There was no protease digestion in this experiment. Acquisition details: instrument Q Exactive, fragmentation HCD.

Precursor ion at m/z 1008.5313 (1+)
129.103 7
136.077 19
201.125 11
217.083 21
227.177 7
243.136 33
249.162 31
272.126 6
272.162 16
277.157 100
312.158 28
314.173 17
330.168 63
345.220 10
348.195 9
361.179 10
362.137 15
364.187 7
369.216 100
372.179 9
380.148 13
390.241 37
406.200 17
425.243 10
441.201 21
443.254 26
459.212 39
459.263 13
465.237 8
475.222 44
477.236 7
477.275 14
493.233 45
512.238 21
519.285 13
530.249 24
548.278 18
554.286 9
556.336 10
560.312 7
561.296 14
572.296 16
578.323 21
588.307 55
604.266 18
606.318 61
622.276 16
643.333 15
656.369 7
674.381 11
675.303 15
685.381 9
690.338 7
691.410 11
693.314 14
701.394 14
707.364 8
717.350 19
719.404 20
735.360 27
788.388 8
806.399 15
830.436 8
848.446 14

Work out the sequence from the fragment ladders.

In neutral form, the 1+ precursor at m/z 1008.5313 has a mass of 1007.524 Da.

The b ladder begins at 1.007 (a proton) and is read from the N-terminus:
b2 277.157: +276.150 = possibly L/I + Y
b3 390.241: +113.084 = L/I
b4 477.275: +87.034 = S
b5 606.318: +129.043 = E
b6 719.404: +113.086 = L/I
b7 848.446: +129.042 = E
Whole peptide (MH+, less water) minus the last b ion: 142.07 = tentatively A + A

Sequence with mass gaps: [276.150]LSELE[142.07]. L = Leu or Ile.

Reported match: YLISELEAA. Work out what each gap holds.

The gap of 276.150 is YL, calculated 276.147.
The gap of 142.07 is AA, calculated 142.074.
The peptide's calculated mass is 1007.518 Da.

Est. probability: 98%
Peak assignments: 136.077 [imm(Y)] | 249.162 [a2] | 272.126 [y3-H2O] | 277.157 [b2] | 312.158 [ISE-H2O internal] | 314.173 [LEA internal] | 330.168 [ISE internal] | 372.179 [ELE internal] | 390.241 [b3] | 443.254 [LISE internal] | 459.212 [SELE internal] | 459.263 [b4-H2O] | 477.275 [b4] | 578.323 [a5] | 588.307 [b5-H2O] | 606.318 [b5] | 691.410 [a6] | 701.394 [b6-H2O] | 719.404 [b6] | 830.436 [b7-H2O] | 848.446 [b7]